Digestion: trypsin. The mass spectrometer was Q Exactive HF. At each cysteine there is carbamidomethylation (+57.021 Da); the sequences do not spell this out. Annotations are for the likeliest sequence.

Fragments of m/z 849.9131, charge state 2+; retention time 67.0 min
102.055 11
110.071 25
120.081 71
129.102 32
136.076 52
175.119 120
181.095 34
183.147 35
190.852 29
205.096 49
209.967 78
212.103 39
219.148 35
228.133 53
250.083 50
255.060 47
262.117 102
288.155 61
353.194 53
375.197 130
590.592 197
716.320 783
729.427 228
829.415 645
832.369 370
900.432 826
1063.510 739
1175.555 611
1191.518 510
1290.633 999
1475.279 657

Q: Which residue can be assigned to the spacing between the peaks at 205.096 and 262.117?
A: Delta = 57.021; match: glycine (G) (residue mass 57.021).

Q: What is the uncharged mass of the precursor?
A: Multiplying (m/z − 1.00728) by 2 gives a neutral mass of 1697.812 Da.

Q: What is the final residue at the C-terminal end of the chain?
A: Arginine, R.

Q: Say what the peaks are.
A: {"102.06": "imm(E)", "120.08": "imm(F)", "136.08": "imm(Y)", "175.12": "y1", "205.10": "b2", "228.13": "internal VQ", "262.12": "b3", "375.20": "y3", "716.32": "y6", "829.42": "y7", "900.43": "y8", "1063.51": "y9", "1290.63": "y11"}

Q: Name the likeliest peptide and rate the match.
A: GFGFVQYALPEDAER (prob. 0.99)

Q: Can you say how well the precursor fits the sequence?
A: With a calculated m/z of 849.9097, the error comes to +3.9 ppm.